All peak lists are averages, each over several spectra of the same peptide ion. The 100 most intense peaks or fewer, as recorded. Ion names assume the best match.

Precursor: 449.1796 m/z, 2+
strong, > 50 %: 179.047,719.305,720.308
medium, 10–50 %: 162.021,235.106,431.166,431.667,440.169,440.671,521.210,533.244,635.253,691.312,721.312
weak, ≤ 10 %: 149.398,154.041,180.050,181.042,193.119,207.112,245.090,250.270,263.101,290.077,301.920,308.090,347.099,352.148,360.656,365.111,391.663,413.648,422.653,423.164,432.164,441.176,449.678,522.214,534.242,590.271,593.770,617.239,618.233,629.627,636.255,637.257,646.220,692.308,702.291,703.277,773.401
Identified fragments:
179.047: y1
180.050: y1 M+1
235.106: a2
245.090: b2-H2O
263.101: b2
290.077: y2-H2O
308.090: y2
347.099: y3-H2O
365.111: y3
391.663: y6 2+
440.169: prec-H2O 2+
440.671: prec-H2O 2+ M+1
441.176: prec-H2O 2+ M+2
521.210: y4
522.214: y4 M+1
533.244: b4
534.242: b4 M+1
590.271: b5
617.239: y5-H2O
618.233: y5-NH3
635.253: y5
636.255: y5 M+1
637.257: y5 M+2
691.312: a6
692.308: a6 M+1
719.305: b6
720.308: b6 M+1
721.312: b6 M+2
Potential peptides:
1) S(+27.99)FNRGEC(+57.02) (0.75)
2) (+27.99)-SFNRGEC(+57.02) (0.20)
These differ only in where the modification sits.

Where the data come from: The peptide ions were fragmented by HCD.